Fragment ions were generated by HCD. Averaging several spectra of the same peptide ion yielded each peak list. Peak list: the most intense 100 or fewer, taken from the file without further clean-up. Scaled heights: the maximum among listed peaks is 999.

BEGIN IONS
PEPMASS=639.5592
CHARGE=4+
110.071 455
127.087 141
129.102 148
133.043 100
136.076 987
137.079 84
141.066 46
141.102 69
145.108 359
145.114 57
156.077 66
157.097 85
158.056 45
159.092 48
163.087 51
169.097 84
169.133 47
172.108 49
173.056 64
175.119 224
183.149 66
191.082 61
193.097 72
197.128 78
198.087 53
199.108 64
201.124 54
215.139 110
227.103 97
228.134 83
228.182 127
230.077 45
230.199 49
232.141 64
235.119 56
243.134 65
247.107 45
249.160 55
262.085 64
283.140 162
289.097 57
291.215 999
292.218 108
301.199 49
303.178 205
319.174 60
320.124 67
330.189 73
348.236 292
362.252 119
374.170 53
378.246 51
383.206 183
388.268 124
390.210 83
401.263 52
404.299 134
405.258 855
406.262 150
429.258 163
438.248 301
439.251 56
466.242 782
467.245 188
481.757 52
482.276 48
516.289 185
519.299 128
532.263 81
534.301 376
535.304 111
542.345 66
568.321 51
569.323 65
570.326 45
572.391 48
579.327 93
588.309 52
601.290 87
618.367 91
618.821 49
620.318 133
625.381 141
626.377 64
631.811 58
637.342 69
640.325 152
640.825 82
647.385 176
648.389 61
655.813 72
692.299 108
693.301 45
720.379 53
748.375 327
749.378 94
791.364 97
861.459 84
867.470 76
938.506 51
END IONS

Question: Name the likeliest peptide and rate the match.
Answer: [iTRAQ4plex]-SAYPGQITSNM[Oxidation]FC[Carbamidomethyl]AGYLEGGK[iTRAQ4plex] (prob. 99%)

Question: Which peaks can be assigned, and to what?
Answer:
- imm. C(cam), 133.043
- imm. Y, 136.076
- imm. Y iso1, 137.079
- intact tag, 145.108
- int IT-H2O, 197.128
- int IT, 215.139
- b1, 232.141
- int LE, 243.134
- int NM[Oxidation], 262.085
- int PGQ, 283.140
- int C[Carbamidomethyl]AG, 289.097
- y1, 291.215
- y1 iso1, 292.218
- b2, 303.178
- y2, 348.236
- y3, 405.258
- y3 iso1, 406.262
- a3, 438.248
- a3 iso1, 439.251
- b3, 466.242
- b3 iso1, 467.245
- y4-H2O, 516.289
- y4, 534.301
- y4 iso1, 535.304
- b5, 620.318
- y5, 647.385
- y5 iso1, 648.389
- a6, 720.379
- b6, 748.375
- b6 iso1, 749.378
- b7, 861.459
- y7, 867.470
- y8, 938.506

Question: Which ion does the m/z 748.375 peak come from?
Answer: What appears at m/z 748.375 is b6, namely the first 6 residues (SAYPGQ), charge 1+.

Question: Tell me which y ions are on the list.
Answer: y1, y2, y3, y4, y5, y7 and y8.

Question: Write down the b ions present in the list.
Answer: b1, b2, b3, b5, b6 and b7.